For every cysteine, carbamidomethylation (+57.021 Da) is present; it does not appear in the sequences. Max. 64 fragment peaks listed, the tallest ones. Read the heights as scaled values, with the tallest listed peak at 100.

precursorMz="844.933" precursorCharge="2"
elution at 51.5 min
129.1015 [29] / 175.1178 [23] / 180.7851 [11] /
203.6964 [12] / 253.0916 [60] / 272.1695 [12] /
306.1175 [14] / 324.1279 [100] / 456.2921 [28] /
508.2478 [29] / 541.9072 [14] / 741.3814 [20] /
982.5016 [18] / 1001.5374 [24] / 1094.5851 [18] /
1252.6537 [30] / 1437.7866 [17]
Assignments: 175.1178 y(1), 272.1695 y(2), 456.2921 y(4), 1094.5851 y(11), 1252.6537 y(13), 253.0916 b(2), 324.1279 b(3), 508.2478 b(5), 306.1175 b(3)-H2O
Sequence: DHAIASLGQAGPDAIPR
Estimated confidence: secure
PTMs: none; Formula: C72H117N23O24; Explained intensity: 68%; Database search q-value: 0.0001; Order not fixed by the main ion series: D1-H2, L7-D13, A14-I15

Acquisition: Species of origin: Nitrospira moscoviensis. Sample conditions: run type: fraction series; strain: M-1; genome: NZ_CP011801.1; material: cells; medium: NOB mineral salts medium with nitrite; setting: membrane bioreactor, steady state; extract: soluble protein fraction, high pH reversed-phase fractionated; fraction: high pH fraction 4. enzyme=trypsin. Source instrument: Q Exactive.